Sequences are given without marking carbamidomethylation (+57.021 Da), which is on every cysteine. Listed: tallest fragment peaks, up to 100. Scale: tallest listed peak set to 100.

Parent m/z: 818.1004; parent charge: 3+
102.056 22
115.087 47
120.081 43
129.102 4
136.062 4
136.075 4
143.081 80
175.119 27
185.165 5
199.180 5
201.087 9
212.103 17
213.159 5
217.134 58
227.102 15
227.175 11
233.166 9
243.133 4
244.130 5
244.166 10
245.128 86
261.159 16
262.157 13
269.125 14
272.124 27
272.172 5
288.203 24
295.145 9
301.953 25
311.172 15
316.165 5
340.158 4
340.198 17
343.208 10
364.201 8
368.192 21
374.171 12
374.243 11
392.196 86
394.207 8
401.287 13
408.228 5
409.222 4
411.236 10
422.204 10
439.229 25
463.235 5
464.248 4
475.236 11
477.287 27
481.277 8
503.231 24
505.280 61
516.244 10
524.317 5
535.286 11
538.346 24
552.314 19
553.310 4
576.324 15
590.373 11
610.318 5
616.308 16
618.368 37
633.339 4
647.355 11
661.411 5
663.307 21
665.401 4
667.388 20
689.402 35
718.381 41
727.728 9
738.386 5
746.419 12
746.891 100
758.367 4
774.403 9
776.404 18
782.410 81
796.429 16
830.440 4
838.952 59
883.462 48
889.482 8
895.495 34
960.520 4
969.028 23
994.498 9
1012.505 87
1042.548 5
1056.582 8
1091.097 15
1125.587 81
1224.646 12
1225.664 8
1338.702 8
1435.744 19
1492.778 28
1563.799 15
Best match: AAEPFFLLAGPNVIESEEHILR - very high
Modifications: none
Precursor error: -0.2 ppm
Bond coverage: 18 of 21
Neutral mass: 2451.279 Da
Order not shown by the fragments: P4-F5, N12-V13
Ions assigned:
y1: 175.119
y2: 288.203
y3: 401.287
y4: 538.346
y5: 667.388
y6: 796.429
y7: 883.462
y8: 1012.505
y9: 1125.587
y11: 1338.702
y12: 1435.744
y12++: 718.381
y13: 1492.778
y13++: 746.891
y14: 1563.799
y14++: 782.410
y15++: 838.952
y16++: 895.495
y17++: 969.028
y19++: 1091.097
y19+++: 727.728
b2: 143.081
b3: 272.124
b5: 516.244
b7: 776.404
b8: 889.482
b9: 960.520
y8-H2O: 994.498
y15-NH3++: 830.440
a2: 115.087
a3: 244.130
int(VI-CO): 185.165
int(LL-CO): 199.180
int(AE): 201.087
int(PN): 212.103
int(VI): 213.159
int(PF-CO): 217.134
int(EP): 227.102
int(LL): 227.175
int(FL-CO): 233.166
int(IE): 243.133
int(PF): 245.128
int(FL): 261.159
int(GPN): 269.125
int(FF): 295.145
int(PNV): 311.172
int(GPNV): 368.192
int(EPF): 374.171
int(FLL): 374.243
int(PFF): 392.196
int(FFL): 408.228
int(PFFL): 505.280
int(PFFLL): 618.368
int(PFFLLA): 689.402
imm. E: 102.056
imm. F: 120.081

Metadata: Source organism: Arabidopsis thaliana. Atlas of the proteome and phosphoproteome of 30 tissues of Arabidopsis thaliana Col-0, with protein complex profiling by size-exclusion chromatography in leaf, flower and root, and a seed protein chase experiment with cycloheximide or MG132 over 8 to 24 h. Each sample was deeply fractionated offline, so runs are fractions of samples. Conditions of this sample: strain: Columbia-0; genotype: wild type. The digesting enzyme was trypsin. For these measurements the instrument was Q Exactive HF and fragmentation was done by HCD.